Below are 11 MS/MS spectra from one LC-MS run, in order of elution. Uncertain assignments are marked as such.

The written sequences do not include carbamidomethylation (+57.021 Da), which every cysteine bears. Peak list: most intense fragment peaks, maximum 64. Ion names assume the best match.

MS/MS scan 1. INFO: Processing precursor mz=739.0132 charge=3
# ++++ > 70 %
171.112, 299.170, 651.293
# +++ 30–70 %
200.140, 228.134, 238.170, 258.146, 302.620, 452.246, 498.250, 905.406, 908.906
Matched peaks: b2 at 171.112, internal-VQ-CO at 200.140, internal-VQ at 228.134, y2-H2O at 258.146, b3 at 299.170, y5 at 651.293, y15^2 at 908.906
Peptide call: AVQVPTAIDDYM[+15.9949]KDPYDEK as its M+1 isotope, probability 60% / anything else, probability 40%

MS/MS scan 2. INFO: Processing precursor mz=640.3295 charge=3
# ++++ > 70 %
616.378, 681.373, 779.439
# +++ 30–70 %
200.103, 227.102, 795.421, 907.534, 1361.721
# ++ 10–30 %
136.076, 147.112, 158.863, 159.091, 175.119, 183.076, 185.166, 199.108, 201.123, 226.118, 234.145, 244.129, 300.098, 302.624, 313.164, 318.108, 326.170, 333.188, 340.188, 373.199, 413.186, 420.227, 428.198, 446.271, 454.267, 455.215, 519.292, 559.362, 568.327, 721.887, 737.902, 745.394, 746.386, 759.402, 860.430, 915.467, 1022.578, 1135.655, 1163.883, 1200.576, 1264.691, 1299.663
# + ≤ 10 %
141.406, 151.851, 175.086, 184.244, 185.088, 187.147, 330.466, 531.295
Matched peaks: y1 at 147.112, immonium W at 159.091, b2-NH3 at 183.076, b2 at 200.103, y2 at 234.145, internal-PEV at 326.170, internal-ELP at 340.188, y6^2 at 373.199, y3 at 420.227, y4 at 519.292, y12^2 at 721.887, y6 at 745.394, y13^2 at 795.421, y15-NH3^2 at 915.467
Peptide call: AQEFAERVELPEVWSK as its M+1 isotope, probability 99%

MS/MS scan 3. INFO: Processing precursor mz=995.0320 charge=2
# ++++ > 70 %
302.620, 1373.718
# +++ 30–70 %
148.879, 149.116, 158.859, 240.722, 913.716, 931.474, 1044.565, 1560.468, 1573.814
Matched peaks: y8 at 931.474, y9 at 1044.565, y12 at 1373.718, y14 at 1573.814
Peptide call: EALTTVSEIILKDNGEQK as its M+1 isotope, probability 60% / anything else, probability 40%

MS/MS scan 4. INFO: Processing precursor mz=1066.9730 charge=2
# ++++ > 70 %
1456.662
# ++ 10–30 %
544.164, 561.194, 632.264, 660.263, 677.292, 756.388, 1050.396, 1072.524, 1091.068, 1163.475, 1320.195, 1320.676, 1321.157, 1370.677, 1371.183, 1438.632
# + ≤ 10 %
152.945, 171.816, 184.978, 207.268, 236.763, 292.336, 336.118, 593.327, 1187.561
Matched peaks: none
Peptide call: unassigned

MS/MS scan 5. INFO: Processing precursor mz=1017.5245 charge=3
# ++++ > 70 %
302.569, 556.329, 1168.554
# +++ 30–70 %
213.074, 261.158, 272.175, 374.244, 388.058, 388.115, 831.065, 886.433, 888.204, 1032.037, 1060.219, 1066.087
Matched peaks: b2 at 261.158, y2 at 272.175, b3 at 374.244, y5 at 556.329, y16^2 at 886.433, y21^2 at 1168.554
Peptide call: IFLLQVSDAYKPTSPFEDEVVDGARPR as its M+1 isotope, probability 55% / anything else, probability 45%

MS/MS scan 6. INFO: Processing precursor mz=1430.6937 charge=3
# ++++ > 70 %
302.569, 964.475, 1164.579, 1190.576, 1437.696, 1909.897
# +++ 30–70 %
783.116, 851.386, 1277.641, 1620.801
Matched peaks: y7 at 851.386, y8 at 964.475, y10 at 1164.579, y21^2 at 1190.576, y12 at 1437.696, b17 at 1909.897
Peptide call: LSVAQDYSWGRPSYTPTPQFINSNAACISILNDQEAFK as its M+1 isotope, probability 60% / anything else, probability 40%

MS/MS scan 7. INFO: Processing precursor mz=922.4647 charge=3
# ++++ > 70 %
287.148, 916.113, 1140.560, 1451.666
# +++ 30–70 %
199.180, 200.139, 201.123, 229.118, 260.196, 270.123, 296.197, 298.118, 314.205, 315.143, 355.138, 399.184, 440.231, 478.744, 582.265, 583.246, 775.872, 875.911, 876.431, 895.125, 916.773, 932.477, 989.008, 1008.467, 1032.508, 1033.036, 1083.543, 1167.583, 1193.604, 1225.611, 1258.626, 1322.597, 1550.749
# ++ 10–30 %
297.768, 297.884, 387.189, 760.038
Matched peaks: internal-SL at 201.123, internal-ID at 229.118, y2 at 260.196, a2 at 287.148, internal-SLL-H2O at 296.197, b2-NH3 at 298.118, internal-SLL at 314.205, b2 at 315.143, b3-NH3 at 355.138, internal-GIDT at 387.189, b5-H2O at 582.265, b5-NH3 at 583.246, y13^2 at 775.872, precursor-H2O^3 at 916.113, y16^2 at 932.477, y17^2 at 989.008, y8 at 1008.467, b10-H2O at 1083.543, y20^2 at 1140.560, y22^2 at 1225.611, y11-CH4SO at 1258.626, y12 at 1451.666, y13 at 1550.749
Peptide call: QWGIDTSLLSLVEADKTENM[+15.9949]EQIK as its M+1 isotope, probability 90%

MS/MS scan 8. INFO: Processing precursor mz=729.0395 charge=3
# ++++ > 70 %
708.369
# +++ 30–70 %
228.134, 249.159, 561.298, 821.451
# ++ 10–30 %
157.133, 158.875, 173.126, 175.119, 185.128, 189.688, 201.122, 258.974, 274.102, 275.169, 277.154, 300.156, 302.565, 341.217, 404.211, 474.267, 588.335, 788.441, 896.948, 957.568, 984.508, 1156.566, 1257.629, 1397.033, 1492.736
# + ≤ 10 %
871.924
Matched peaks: y1 at 175.119, b2 at 228.134, internal-YL-CO at 249.159, internal-TGD at 274.102, internal-YL at 277.154, internal-GLE at 300.156, b3 at 341.217, y4 at 474.267, y5 at 561.298, y6 at 708.369, y7 at 821.451, y8 at 984.508, y10 at 1156.566
Peptide call: LNLVENTAATGDYLFSGLER as its M+2 isotope, probability 98%

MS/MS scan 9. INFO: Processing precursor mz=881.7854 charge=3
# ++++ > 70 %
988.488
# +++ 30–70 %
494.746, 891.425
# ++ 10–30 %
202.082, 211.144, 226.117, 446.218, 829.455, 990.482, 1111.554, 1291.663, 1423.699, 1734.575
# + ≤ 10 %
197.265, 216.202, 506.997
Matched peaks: internal-LP at 211.144, y3^2 at 226.117, y9^2 at 446.218, y10^2 at 494.746, y9 at 891.425, y10 at 988.488, b11 at 1111.554, b15-H2O at 1423.699
Peptide call: SGIDPSLVNDISVGSVLPPGGGATEFR as its M+2 isotope, probability 55% / anything else, probability 45%

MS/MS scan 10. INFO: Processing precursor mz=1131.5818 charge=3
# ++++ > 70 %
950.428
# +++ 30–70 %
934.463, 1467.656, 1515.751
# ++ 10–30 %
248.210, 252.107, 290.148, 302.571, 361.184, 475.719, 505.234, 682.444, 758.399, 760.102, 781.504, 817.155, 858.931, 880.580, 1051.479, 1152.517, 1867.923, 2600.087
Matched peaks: b3 at 290.148, b4 at 361.184, y19^2 at 934.463, y15 at 1515.751, y19 at 1867.923
Peptide call: AFAAVLEFLEQDSTPGVVVSTSDHETGGLSVAR as its M+3 isotope, probability 55% / anything else, probability 45%

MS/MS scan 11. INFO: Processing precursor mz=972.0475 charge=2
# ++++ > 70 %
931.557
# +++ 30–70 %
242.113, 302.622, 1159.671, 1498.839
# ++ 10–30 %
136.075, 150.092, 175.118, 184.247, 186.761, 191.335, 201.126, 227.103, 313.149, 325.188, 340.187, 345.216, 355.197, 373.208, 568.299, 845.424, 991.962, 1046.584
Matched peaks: internal-PE at 227.103, b3-H2O at 242.113, internal-PNL at 325.188, internal-PEI at 340.187, b4-H2O at 355.197, b4 at 373.208, internal-PEILD at 568.299, y8 at 931.557, y9 at 1046.584, y10 at 1159.671, y13 at 1498.839
Peptide call: ATSLAPEILDPNLSIFLK as its M+1 isotope, probability 90%

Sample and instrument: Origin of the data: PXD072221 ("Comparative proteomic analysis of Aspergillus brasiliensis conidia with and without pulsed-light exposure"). Sampled organism(s): Aspergillus brasiliensis CBS 101740. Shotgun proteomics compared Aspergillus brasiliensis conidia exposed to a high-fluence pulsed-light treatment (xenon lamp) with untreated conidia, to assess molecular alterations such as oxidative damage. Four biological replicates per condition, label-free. The sample: strain: CBS 101740; material: conidia; treatment: pulsed light; dose: 1.24 J/cm2. The protease here was trypsin. Instrument | Q Exactive HF.